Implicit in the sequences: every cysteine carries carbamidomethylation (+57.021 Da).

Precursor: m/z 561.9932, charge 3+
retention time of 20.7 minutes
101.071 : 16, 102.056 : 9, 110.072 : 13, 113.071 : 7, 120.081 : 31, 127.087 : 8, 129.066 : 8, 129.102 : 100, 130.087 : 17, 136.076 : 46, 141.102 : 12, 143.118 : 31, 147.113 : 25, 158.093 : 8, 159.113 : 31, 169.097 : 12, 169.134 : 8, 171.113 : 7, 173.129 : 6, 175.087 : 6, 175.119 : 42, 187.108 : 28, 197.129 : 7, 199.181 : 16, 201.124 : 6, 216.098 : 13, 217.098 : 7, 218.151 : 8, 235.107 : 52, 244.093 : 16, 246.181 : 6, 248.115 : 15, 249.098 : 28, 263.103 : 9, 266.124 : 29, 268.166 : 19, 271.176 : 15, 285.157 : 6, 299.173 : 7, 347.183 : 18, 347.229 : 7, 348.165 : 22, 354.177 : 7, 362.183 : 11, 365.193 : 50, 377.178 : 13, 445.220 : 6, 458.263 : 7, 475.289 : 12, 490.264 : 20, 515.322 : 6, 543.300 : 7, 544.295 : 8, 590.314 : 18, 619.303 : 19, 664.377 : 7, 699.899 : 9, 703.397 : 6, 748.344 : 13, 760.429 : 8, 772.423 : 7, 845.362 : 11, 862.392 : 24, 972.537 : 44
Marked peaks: 129.102: y1-H2O, 972.537: y9, 159.113: a2, 187.108: b2, 147.113: y1, 268.166: b3-H2O, 590.314: y5, 130.087: y1-NH3, 101.071: imm. Q, 169.097: b2-H2O, 475.289: y4, 699.899: y14++, 760.429: b16-H2O++, 458.263: y4-NH3, 347.229: y3, 299.173: internal-AGGI, 664.377: y13++, 246.181: y2, 703.397: y6, 285.157: internal-VAGG
Shortlist:
#1 VSVAGGIKPATIDQTVK: 0.99
Explained intensity: 35%
Order taken from the database: V1-S2, G5-K8, P9-T11

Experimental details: Sampled organism(s): Methylomonas sp. Protease used: trypsin. MS/MS on Q Exactive Plus, fragmentation by HCD.